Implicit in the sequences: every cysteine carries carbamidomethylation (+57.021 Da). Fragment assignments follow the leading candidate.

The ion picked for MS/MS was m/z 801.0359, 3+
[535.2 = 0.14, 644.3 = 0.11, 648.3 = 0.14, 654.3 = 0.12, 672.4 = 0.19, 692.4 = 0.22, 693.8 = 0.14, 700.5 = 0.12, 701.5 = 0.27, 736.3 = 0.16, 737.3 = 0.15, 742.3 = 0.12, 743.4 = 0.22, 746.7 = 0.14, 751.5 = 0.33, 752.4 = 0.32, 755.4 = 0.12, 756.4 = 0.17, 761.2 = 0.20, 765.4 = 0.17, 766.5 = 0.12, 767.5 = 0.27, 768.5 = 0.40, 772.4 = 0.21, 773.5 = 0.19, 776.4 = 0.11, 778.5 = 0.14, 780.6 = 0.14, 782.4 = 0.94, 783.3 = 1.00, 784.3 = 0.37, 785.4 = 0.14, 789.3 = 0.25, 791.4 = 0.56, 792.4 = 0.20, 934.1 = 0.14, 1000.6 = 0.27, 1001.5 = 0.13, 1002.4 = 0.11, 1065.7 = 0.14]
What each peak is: 535.2 y4, 648.3 y5, 761.2 y6, 1000.6 y9, 700.5 y14++, 701.5 b14++, 934.1 b19++, 782.4 b7-H2O, 743.4 y6-H2O or b22+++, 1001.5 y9 isotope
Peptide: HHADHTTSN(deam)GTGPSPAALLAECR (moderate)

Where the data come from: Taxonomy: Chlamydomonas reinhardtii. Sample conditions: run type: fraction series; material: whole cells; fraction: 50. The enzyme used for digestion was trypsin. Acquired with CID fragmentation. Fragment masses are of low resolution, good to about 0.5 m/z.